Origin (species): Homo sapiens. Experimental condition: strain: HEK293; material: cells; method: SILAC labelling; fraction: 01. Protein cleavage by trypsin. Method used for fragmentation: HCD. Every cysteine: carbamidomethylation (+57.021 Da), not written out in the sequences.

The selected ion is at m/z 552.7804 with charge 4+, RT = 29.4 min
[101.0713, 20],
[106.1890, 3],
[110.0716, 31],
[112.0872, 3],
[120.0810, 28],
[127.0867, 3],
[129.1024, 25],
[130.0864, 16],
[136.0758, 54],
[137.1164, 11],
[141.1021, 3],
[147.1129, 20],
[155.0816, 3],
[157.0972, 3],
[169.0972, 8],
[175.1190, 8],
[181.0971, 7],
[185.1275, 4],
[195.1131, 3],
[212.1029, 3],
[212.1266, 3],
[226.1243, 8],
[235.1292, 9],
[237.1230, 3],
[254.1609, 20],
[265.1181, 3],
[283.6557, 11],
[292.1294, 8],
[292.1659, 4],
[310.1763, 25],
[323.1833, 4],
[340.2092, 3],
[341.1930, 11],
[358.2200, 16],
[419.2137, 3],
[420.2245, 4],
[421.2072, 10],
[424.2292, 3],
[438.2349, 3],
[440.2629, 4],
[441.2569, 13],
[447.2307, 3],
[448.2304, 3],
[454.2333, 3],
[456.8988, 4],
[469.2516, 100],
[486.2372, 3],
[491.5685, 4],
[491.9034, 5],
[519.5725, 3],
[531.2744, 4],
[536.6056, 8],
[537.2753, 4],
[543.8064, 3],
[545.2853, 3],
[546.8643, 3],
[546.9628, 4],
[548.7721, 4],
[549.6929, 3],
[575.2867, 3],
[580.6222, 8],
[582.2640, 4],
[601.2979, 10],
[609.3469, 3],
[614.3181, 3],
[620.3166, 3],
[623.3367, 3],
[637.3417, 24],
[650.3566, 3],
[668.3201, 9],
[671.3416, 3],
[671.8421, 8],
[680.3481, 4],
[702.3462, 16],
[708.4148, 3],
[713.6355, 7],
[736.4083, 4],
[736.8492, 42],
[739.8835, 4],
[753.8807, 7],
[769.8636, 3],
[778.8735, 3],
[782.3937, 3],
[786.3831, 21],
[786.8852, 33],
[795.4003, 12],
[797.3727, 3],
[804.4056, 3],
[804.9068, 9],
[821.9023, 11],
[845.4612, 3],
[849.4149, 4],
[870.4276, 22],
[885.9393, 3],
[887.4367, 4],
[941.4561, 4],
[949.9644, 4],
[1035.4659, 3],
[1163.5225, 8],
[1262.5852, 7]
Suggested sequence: RPSQPAVHRDQSFTYQYK
Assignment confidence: near certain
Modified residues: none | Elemental formula: C98H146N30O29 | Calculated monoisotopic mass: 2207.0872 Da | Mass error: +2.4 ppm | Protein match: Elongator complex protein 6 (ELP6, Q0PNE2) | Protein's organism: Homo sapiens | Neutral mass: 2207.092 Da | Residues the ladder does not order: R1-P2, R9-S12
Peak labels: immonium Q (101.0713); immonium H (110.0716); immonium R-NH3 (112.0872); immonium F (120.0810); y1-H2O (129.1024); y1-NH3 (130.0864); immonium Y (136.0758); int. PA-CO (141.1021); y1 (147.1129); int. PA (169.0972); b4-H2O++ (226.1243); b4++ (235.1292); int. TY-CO (237.1230); b2 (254.1609); int. TY (265.1181); b5++ (283.6557); int. YQ (292.1294); y2-H2O (292.1659); y2 (310.1763); b3-H2O (323.1833); b3 (341.1930); y3-H2O (420.2245); y3-NH3 (421.2072); y3 (438.2349); a4 (441.2569); b4 (469.2516); y11+++ (491.5685); y11+++ 13C (491.9034); b14+++ (536.6056); y14+++ (580.6222); y4 (601.2979); a6 (609.3469); b6-NH3 (620.3166); b6 (637.3417); y10++ (668.3201); b12-H2O++ (671.3416); b12++ (680.3481); y5 (702.3462); a7 (708.4148); b7 (736.4083); y11++ (736.8492); b13++ (753.8807); y12++ (786.3831); y12++ 13C (786.8852); b14-H2O++ (795.4003); b14++ (804.4056); y13++ (821.9023); y6 (849.4149); y14++ (870.4276); b15++ (885.9393); b16-NH3++ (941.4561); b16++ (949.9644)